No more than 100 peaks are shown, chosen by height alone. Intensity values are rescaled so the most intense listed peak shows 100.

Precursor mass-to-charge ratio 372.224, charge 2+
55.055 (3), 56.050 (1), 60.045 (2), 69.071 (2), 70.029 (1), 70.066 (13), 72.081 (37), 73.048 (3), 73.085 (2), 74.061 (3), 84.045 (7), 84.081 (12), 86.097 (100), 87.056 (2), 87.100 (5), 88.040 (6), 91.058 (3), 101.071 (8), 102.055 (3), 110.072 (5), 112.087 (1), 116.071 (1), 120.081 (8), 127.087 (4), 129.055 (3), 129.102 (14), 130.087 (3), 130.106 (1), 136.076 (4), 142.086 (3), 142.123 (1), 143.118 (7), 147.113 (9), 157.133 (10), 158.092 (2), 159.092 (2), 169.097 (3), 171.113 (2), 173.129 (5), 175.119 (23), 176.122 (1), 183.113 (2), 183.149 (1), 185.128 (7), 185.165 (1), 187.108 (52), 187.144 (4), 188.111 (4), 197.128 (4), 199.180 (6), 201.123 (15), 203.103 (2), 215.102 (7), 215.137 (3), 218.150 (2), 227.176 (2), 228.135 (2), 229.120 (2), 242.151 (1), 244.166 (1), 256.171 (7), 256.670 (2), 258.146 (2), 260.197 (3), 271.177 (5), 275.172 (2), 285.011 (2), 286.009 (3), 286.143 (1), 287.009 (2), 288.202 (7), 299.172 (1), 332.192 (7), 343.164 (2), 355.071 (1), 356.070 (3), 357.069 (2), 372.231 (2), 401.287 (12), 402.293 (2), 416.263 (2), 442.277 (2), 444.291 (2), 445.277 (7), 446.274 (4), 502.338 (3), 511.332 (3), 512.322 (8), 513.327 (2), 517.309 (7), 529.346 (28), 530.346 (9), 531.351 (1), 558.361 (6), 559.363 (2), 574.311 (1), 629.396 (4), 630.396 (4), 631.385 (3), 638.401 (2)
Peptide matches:
#1 NAILGQK | firm
Mods: none
Chemical formula: C32H58N10O10
Theoretical neutral mass: 742.4337 Da
Intensity explained: 33%
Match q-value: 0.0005
From protein: E3 ubiquitin-protein ligase TRAIP (TRAIP, Q9BWF2)
Position in protein: 391-397
Observed mass: 742.433 Da
Residues whose order the peaks leave open: none
Matched peaks: y_1 (147.113), y_2 (275.172), y_3 (332.192), y_4 (445.277), y_5 (558.361), y_6 (629.396), b_3 (299.172), y_1-H2O (129.102), y_1-NH3 (130.087), y_2-NH3 (258.146), a_1 (87.056), a_2 (158.092), a_3 (271.177), imm(Q-NH3) (84.045), imm(K-NH3) (84.081), imm(L/I) (86.097), imm(Q) (101.071), imm(L/I) M+1 (87.100), y_1-H2O M+1 (130.106), y_5 M+1 (559.363), y_6 M+1 (630.396)

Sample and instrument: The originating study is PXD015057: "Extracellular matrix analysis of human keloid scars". Sample: Homo sapiens. Experimental condition: material: dermis (de-epithelialized skin); extract: 0.5 M sodium chloride (loosely bound ECM fraction). Protease: trypsin. Note that the instrument was Q Exactive.